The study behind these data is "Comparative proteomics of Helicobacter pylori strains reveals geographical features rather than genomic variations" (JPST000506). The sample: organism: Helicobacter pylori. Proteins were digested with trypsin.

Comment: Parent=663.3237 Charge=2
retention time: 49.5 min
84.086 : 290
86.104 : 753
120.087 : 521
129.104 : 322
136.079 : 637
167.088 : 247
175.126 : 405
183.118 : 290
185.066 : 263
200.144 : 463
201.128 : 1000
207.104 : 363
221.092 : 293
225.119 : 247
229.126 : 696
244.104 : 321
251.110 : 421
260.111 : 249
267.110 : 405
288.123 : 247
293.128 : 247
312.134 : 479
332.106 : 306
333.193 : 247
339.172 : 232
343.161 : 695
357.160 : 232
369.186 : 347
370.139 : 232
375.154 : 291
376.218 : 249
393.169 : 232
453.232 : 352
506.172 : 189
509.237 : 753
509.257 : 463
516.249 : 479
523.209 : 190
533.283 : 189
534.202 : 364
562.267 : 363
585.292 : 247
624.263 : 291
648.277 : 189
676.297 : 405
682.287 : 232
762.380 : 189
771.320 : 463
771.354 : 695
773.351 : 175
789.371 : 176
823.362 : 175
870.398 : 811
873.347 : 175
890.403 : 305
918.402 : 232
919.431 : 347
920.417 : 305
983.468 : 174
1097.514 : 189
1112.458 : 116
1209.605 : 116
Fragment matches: 509.237: y4, 624.263: y5, 771.354: y6, 870.398: y7, 983.468: y8, 1097.514: y9, 229.126: b2, 343.161: b3, 201.128: a2, 136.079: Y immonium
ID: VENIVFDYNGR - near certain, 99%
PTMs: none
Intensity explained: 28%
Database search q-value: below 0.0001
Neutral mass: 1324.633 Da
Stretches of unproven order: V1-E2, Y8-R11